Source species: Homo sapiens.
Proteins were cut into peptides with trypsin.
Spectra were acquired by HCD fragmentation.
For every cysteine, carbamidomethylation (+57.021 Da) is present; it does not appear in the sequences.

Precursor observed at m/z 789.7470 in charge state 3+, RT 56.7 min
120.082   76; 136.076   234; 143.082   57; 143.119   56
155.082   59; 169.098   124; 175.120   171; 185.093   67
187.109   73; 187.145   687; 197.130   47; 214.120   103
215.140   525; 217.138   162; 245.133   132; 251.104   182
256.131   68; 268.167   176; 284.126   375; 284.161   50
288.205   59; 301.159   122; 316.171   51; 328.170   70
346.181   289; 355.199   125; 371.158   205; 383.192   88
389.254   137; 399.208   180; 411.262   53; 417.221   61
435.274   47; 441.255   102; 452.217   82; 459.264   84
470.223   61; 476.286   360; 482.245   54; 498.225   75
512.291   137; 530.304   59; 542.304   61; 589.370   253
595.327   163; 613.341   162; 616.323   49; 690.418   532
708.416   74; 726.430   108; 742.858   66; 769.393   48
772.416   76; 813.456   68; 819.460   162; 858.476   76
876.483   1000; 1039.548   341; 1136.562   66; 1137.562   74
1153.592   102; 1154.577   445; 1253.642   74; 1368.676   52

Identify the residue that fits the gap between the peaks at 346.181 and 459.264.
It works out to 113.083, which fits leucine or isoleucine (L/I) (residue mass 113.084).

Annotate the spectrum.
175.120 y1 +R, 288.205 y2 +L, 389.254 y3 +T, 476.286 y4 +S, 589.370 y5 +L, 690.418 y6 +T, 819.460 y7 +E, 876.483 y8 +G, 1039.548 y9 +Y, 1154.577 y10 +N(deam), 1253.642 y11 +V, 1368.676 y12 +D, 215.140 b2 +TI, 346.181 b3 +M, 459.264 b4 +I, 530.304 b5 +A, 858.476 y8-H2O, 1136.562 y10-H2O, 197.130 b2-H2O, 328.170 b3-H2O, 441.255 b4-H2O, 512.291 b5-H2O, 613.341 b6-H2O, 726.430 b7-H2O, 813.456 b8-H2O, 187.145 a2, 169.098 int. PA, 185.093 int. SP, 217.138 int. IM-CO, 245.133 int. IM, 256.131 int. SPA, 284.126 int. PAD, 316.171 int. MIA, 371.158 int. SPAD, 383.192 int. PADV, 417.221 int. MIAT, 498.225 int. PADVN(deam), 136.076 imm(Y), 1137.562 y10-H2O isotope

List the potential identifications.
TIMIATISPADVN(deam)YGETLSTLR, high